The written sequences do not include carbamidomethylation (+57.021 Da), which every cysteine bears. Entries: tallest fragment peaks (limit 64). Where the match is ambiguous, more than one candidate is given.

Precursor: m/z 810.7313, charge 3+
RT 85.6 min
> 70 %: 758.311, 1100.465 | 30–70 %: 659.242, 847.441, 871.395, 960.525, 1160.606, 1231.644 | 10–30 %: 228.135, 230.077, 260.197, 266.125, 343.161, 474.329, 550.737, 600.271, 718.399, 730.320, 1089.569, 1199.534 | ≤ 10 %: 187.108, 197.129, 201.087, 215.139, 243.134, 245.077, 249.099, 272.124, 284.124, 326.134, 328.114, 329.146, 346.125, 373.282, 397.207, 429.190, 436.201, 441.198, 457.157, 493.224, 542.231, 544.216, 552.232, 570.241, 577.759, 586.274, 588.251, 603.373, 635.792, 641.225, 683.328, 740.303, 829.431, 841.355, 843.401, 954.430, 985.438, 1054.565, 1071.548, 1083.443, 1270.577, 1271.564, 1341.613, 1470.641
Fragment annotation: 260.197 is y2+ +LK, 373.282 is y3+ +L, 474.329 is y4+ +T, 603.373 is y5+ +E, 718.399 is y6+ +D, 847.441 is y7+ +E, 960.525 is y8+ +L, 1089.569 is y9+ +E, 1160.606 is y10+ +A, 1231.644 is y11+ +A, 266.125 is b2+ +HQ, 429.190 is b3+ +Y, 544.216 is b4+ +D, 659.242 is b5+ +D, 758.311 is b6+ +V, 871.395 is b7+ +L, 436.201 is b7++, 985.438 is b8+ +N, 493.224 is b8++, 1100.465 is b9+ +D, 550.737 is b9++, 1199.534 is b10+ +V, 600.271 is b10++, 1270.577 is b11+ +A, 635.792 is b11++, 1341.613 is b12+ +A, 1470.641 is b13+ +E, 829.431 is y7-H2O+, 249.099 is b2-NH3+, 740.303 is b6-H2O+, 1083.443 is b9-NH3+, 730.320 is a6+, 843.401 is a7+, 197.129 is TL-H2O internal, 201.087 is AE internal, 215.139 is TL internal, 228.135 is LN internal, 230.077 is ND internal, 243.134 is EL internal, 245.077 is ED internal, 272.124 is AAE internal, 328.114 is DET-H2O internal, 329.146 is NDV internal, 343.161 is LND internal, 346.125 is DET internal
Interpretation: HQYDDVLNDVAAELEDETLLK
Confidence: high
Next best: none
Chemical formula: C105H164N26O40
Monoisotopic mass: 2429.1598 Da
Precursor mass error: +5.0 ppm
Matched intensity: 89%
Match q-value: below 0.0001
Observed mass: 2429.172 Da

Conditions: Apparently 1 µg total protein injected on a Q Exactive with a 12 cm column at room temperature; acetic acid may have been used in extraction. Protease: trypsin. Frag. method: HCD.